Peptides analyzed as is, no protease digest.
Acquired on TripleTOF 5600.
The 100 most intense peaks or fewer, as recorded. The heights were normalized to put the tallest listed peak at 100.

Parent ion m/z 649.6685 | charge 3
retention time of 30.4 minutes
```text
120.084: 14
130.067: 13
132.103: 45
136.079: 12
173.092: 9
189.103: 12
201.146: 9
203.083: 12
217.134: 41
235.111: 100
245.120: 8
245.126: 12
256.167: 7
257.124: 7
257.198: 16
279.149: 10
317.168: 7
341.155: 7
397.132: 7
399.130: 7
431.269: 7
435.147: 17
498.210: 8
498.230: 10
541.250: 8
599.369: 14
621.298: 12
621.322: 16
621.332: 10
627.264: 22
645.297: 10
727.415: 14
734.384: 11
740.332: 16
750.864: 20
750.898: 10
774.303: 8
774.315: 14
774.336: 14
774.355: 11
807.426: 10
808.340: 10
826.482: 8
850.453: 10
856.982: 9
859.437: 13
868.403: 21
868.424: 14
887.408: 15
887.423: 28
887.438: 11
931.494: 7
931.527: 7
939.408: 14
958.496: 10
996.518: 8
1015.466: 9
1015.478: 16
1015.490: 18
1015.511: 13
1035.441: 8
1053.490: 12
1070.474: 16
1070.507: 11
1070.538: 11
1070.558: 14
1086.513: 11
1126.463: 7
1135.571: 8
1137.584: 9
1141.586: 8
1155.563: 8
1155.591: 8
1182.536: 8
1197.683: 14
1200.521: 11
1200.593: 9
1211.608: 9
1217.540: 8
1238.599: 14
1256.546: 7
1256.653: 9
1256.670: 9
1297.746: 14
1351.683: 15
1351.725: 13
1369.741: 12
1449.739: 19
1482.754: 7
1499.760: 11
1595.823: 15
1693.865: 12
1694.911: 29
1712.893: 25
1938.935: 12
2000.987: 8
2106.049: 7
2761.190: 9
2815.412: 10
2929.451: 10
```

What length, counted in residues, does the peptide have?
Peptide length = 18 residues.

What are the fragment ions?
120.084 is a1; 132.103 is y1; 217.134 is a2; 235.111 is y2; 245.126 is b2; 498.230 is b5-H2O; 627.264 is b6-H2O; 645.297 is b6; 750.864 is b14(2+); 750.898 is y14-H2O(2+); 774.336 is b7; 807.426 is b15(2+); 856.982 is b16(2+); 887.408 is b8; 1015.478 is b9; 1086.513 is b10; 1182.536 is b11-H2O; 1200.521 is b11; 1482.754 is b14-H2O; 1595.823 is b15-H2O; 1694.911 is b16-H2O; 1712.893 is b16

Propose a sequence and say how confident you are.
  FPPSSEELQANKATLVCL (prob. 99%)

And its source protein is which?
Immunoglobulin lambda-1 light chain (P0DOX8), residues 122 to 139 (shared; other genes: 7).